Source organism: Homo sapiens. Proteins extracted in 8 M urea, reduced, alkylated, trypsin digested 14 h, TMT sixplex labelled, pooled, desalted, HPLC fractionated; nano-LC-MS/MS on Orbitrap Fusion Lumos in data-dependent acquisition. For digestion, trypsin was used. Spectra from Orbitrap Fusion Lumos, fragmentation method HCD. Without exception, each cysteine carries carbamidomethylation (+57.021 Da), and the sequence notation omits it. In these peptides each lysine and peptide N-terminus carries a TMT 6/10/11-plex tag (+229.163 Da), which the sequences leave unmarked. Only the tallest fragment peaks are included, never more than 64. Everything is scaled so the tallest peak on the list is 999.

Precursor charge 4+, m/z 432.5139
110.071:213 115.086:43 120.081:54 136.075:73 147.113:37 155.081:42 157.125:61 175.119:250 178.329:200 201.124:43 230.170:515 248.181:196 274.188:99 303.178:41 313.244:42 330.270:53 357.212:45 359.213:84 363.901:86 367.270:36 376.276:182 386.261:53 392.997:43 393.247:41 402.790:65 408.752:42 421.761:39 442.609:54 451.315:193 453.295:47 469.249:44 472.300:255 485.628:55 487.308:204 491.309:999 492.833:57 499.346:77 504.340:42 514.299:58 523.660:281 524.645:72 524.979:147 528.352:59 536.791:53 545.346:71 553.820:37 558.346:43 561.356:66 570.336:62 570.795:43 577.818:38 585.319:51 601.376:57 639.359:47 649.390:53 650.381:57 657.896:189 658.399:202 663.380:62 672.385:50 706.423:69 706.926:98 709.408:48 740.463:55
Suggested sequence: no confident match
Neutral mass: 1726.026 Da